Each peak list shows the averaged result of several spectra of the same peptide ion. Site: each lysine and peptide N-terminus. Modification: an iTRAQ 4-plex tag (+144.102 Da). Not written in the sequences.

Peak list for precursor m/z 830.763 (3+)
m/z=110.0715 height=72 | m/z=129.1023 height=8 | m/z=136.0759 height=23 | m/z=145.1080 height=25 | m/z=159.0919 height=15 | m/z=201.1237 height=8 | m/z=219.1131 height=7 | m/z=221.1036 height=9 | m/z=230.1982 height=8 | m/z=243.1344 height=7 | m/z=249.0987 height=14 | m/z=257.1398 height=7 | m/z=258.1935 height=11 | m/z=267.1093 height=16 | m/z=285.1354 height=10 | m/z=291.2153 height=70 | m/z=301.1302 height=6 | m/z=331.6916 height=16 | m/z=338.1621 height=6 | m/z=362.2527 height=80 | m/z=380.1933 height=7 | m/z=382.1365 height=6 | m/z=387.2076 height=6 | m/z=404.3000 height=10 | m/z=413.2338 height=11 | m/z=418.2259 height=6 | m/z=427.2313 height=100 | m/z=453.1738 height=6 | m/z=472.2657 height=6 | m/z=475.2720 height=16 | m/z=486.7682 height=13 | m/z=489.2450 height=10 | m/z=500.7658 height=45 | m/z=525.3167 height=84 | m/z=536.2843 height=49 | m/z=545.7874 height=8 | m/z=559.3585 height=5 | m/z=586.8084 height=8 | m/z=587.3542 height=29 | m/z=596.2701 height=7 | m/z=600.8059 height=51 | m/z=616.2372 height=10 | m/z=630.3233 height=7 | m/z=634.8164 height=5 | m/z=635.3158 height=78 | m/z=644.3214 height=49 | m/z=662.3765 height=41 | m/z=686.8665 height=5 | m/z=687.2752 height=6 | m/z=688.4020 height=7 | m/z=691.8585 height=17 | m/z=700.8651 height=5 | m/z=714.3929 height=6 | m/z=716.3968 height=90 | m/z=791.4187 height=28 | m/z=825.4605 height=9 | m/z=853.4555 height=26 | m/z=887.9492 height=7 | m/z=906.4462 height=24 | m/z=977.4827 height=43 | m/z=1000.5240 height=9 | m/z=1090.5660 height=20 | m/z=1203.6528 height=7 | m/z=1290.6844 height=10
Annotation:
291.2153 → y1
362.2527 → y2
525.3167 → y3
662.3765 → y4
331.6916 → y4(2+)
791.4187 → y5
906.4462 → y6
977.4827 → y7
489.2450 → y7(2+)
1090.5660 → y8
545.7874 → y8(2+)
1203.6528 → y9
1290.6844 → y10
887.9492 → y14(2+)
258.1935 → b1
587.3542 → b4
716.3968 → b5
853.4555 → b6
427.2313 → b6(2+)
1000.5240 → b7
500.7658 → b7(2+)
536.2843 → b8(2+)
600.8059 → b9(2+)
644.3214 → b10(2+)
700.8651 → b11(2+)
387.2076 → y5-H2O(2+)
418.2259 → b6-H2O(2+)
635.3158 → b10-H2O(2+)
691.8585 → b11-H2O(2+)
230.1982 → a1
559.3585 → a4
688.4020 → a5
825.4605 → a6
201.1237 → int. SL
219.1131 → int. FA
243.1344 → int. LE
249.0987 → int. EH-H2O
257.1398 → int. HF-CO
267.1093 → int. EH
285.1354 → int. HF
301.1302 → int. HY
380.1933 → int. LEH
382.1365 → int. DEH
413.2338 → int. LIAD
453.1738 → int. ADEH
110.0715 → immonium H
136.0759 → immonium Y
145.1080 → whole tag
Peptide: ITDLEHFAESLIADEHYAK (firm)
Modifications: only the fixed ones
Calculated monoisotopic mass: 2489.2682 Da
Intensity explained: 90%
Cleavages seen: 16 of 18

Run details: The sample analysed here came from Plasmodium falciparum. Fragmentation was carried out by HCD.